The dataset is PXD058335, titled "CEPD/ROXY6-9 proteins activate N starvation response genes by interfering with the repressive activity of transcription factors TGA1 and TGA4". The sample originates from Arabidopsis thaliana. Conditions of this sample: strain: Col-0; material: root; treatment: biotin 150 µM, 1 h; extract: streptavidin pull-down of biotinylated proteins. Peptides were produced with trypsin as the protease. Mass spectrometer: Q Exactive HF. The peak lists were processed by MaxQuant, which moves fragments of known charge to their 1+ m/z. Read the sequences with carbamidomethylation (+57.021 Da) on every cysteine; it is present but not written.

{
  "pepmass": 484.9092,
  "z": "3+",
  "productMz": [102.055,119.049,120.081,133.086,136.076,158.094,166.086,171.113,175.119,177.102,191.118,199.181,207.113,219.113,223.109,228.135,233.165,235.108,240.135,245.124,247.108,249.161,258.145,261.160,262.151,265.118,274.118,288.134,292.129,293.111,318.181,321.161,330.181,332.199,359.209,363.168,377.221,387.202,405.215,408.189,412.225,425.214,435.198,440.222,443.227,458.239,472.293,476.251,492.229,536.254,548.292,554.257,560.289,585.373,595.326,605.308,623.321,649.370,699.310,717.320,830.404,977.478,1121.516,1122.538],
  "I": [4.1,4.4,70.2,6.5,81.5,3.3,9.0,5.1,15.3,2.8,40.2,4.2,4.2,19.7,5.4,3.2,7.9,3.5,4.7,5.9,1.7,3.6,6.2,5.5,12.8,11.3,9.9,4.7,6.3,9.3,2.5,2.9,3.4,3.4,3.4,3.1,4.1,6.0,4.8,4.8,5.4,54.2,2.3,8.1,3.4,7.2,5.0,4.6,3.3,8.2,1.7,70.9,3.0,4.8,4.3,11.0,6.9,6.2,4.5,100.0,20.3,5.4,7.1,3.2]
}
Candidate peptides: {"AFLGSFLYEYSR": "99%"}
Precursor mass error: -1.9 ppm
Explained intensity: 84%
Precursor neutral mass: 1451.706 Da
Specificity: one end was not made by the enzyme
Order taken from the database: A1-F2, G4-S5
Explained peaks: y1 +R = 175.119; y2 +S = 262.151; y3 +Y = 425.214; y4 +E = 554.257; y5 +Y = 717.320; y6 +L = 830.404; y7 +F = 977.478; y9 +GS = 1121.516; b2 +AF = 219.113; b3 +L = 332.199; b5 +GS = 476.251; b6 +F = 623.321; y1-NH3 = 158.094; y2-NH3 = 245.124; y3-NH3 = 408.189; y5-H2O = 699.310; b5-H2O = 458.239; b6-H2O = 605.308; a2 = 191.118; a6 = 595.326; LG internal = 171.113; SF-CO internal = 207.113; FL-CO internal = 233.165; SF internal = 235.108; LGS-H2O internal = 240.135; LGS internal = 258.145; FL internal = 261.160; YE-CO internal = 265.118; GSF-H2O internal = 274.118; GSF internal = 292.129; YE internal = 293.111; FLG internal = 318.181; FLGS internal = 405.215; imm. E = 102.055; imm. F = 120.081; imm. Y = 136.076